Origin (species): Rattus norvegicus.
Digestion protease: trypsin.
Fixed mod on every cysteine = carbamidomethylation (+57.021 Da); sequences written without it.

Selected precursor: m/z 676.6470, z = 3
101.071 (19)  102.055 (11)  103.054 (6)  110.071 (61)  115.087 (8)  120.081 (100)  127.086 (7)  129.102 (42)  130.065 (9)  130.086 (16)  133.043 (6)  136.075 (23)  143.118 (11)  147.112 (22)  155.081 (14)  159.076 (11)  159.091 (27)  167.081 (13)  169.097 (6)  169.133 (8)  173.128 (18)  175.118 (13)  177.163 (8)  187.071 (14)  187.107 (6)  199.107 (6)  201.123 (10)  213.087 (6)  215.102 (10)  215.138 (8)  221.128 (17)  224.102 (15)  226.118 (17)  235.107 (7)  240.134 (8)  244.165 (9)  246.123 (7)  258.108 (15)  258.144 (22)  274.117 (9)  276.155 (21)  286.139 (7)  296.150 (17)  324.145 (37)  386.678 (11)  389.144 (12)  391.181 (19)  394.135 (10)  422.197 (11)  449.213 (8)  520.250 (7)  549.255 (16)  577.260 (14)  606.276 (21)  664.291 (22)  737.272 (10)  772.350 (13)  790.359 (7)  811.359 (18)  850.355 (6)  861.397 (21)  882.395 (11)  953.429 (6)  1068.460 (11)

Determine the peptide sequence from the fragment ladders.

With a charge of 3+, the precursor at m/z 676.6470 amounts to 2026.919 Da as a neutral molecule.

y series read C-terminus first; origin at water plus a proton (19.018):
y1 147.112: +128.094 = K
y2 276.155: +129.043 = E
y3 391.181: +115.026 = D
y4 577.260: +186.079 = W
y5 664.291: +87.031 = S
y6 811.359: +147.068 = F
y7 882.395: +71.036 = A
y8 953.429: +71.034 = A
y9 1068.460: +115.031 = D
How far from the last y ion to MH+? 959.47 = an unread stretch

Series: b; read from: N-terminus; start: a proton (1.007):
b2 324.145: +323.138 = a gap, perhaps H + W
b4 549.255: +225.110 = a gap, perhaps P + Q
b5 606.276: +57.021 = G
b7 790.359: +184.083 = a gap, perhaps P + S
b8 861.397: +71.038 = A

The complement of y 1068.460 lies 99.08 from b 861.397: V

Together the steps give (323.138 Da)(225.110 Da)G(184.083 Da)AVDAAFSWDEK, with each open stretch written as its mass.

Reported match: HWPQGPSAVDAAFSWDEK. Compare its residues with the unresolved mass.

323.138: HW, 323.138 by calculation
225.110: PQ, 225.111 by calculation
184.083: PS, 184.085 by calculation
Its calculated mass is 2026.917 Da, and the precursor gives 2026.919.

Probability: 99%
Peak annotations:
imm. Q	101.07
imm. E	102.06
imm. H	110.07
imm. F	120.08
internal GP-CO	127.09
y1-H2O	129.10
y1-NH3	130.09
y1	147.11
internal GP	155.08
internal SA	159.08
imm. W	159.09
internal DA	187.07
internal VD-CO	187.11
internal VD	215.10
internal PQ	226.12
internal FS	235.11
internal SW-CO	246.12
internal DAA	258.11
y2-H2O	258.14
internal SW	274.12
y2	276.16
internal AVD	286.14
a2	296.15
b2	324.15
b7-H2O++	386.68
internal SWD	389.14
y3	391.18
b8-H2O++	422.20
b4	549.26
y4	577.26
b5	606.28
y5	664.29
b7-H2O	772.35
b7	790.36
y6	811.36
b8	861.40
y7	882.40
y8	953.43
y9	1068.46